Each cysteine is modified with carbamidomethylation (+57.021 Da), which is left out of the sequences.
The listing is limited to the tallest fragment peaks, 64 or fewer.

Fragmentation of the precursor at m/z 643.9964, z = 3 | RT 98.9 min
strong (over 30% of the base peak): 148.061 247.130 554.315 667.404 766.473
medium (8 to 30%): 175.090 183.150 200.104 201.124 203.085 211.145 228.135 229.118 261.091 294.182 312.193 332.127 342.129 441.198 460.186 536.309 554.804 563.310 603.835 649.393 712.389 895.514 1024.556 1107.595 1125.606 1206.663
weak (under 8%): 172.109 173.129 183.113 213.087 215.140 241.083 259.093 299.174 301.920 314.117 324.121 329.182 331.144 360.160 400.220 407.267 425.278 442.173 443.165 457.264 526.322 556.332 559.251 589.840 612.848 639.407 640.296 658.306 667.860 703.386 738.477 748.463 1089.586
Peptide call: PLTLELVEETVQAMEVE
Estimated confidence: 99%
Formula: C84H140N18O31S
Error: +1.1 ppm
Cleavages seen: 11 of 16
From protein: Proteasome subunit beta type-10 (PSMB10, P40306)
Residues: 257-273
Species: Homo sapiens
Residues whose order the peaks leave open: P1-L2, V11-E15
Peak labels: 148.061 = y1, 172.109 = internal-QA-CO, 173.129 = internal-TV-CO, 175.090 = internal-AM-CO, 183.113 = internal-TV-H2O, 183.150 = a2, 200.104 = internal-QA, 201.124 = internal-TV, 203.085 = internal-AM, 211.145 = b2, 215.140 = internal-LT, 228.135 = internal-VQ, 229.118 = y2-H2O, 241.083 = internal-EE-H2O, 247.130 = y2, 259.093 = internal-EE, 261.091 = internal-ME, 294.182 = b3-H2O, 299.174 = internal-VQA, 312.193 = b3, 314.117 = internal-AME-H2O, 329.182 = internal-TVQ, 331.144 = internal-QAM, 332.127 = internal-AME, 360.160 = internal-MEV, 400.220 = internal-TVQA, 407.267 = b4-H2O, 425.278 = b4, 457.264 = internal-LTLE, 460.186 = internal-QAME, 526.322 = a5, 536.309 = b5-H2O, 554.315 = b5, 639.407 = a6, 649.393 = b6-H2O, 667.404 = b6, 738.477 = a7, 748.463 = b7-H2O, 766.473 = b7, 895.514 = b8, 1024.556 = b9, 1107.595 = b10-H2O, 1125.606 = b10, 1206.663 = b11-H2O

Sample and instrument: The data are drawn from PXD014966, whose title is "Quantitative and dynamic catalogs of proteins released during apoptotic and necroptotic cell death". Source species: Homo sapiens. Conditions of this sample: time: 7 h; method: label-free. Digestion protease: trypsin. Fragmented using HCD.